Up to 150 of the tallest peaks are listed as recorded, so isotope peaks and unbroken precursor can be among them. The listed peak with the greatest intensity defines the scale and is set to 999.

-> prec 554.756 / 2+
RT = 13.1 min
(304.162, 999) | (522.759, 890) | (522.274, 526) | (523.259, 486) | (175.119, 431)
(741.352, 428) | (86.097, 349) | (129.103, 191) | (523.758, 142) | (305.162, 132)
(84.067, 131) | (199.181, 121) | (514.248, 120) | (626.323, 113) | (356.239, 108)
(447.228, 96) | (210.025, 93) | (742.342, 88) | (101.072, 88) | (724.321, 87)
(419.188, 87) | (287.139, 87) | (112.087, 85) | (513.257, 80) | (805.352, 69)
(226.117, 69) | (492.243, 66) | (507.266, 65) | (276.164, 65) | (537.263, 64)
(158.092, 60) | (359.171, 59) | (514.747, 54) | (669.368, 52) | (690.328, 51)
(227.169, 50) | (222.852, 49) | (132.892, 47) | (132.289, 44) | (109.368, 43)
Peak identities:
- 175.12: y1 +R
- 304.16: y2 +E
- 419.19: y3 +D
- 690.33: b6
- 805.35: b7 +D
- 158.09: y1-NH3
- 287.14: y2-NH3
- 626.32: b6-CH4SO
- 741.35: b7-CH4SO
- 522.76: parent-CH4SO++
- 86.10: L/I immonium
- 112.09: R-NH3 immonium
- 305.16: y2 isotope
- 523.26: parent-CH4SO++ isotope
- 523.76: parent-CH4SO++ 2nd isotope
Candidates: {"RGM[Oxidation]ITDDER": "90%"}
Modified residues: oxidation on M3; Monoisotopic mass: 1107.4979 Da; Intensity explained: 64%; Protein: DNA-directed RNA polymerase subunit beta' (rpoC, Q04IK7); Position in protein: 689-697; Precursor neutral mass: 1107.497 Da; Residues the ladder does not order: R1-D6

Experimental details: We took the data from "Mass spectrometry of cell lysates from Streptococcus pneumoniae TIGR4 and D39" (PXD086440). The study's record names Streptococcus pneumoniae TIGR4 and Streptococcus pneumoniae D39. Experimental condition: strain: TIGR4; genotype: wild type; material: cell lysate; extract: size-exclusion fractions 4-5, >10 kDa, SDS-PAGE band. The digest was prepared with trypsin. MS instrument: Q Exactive HF.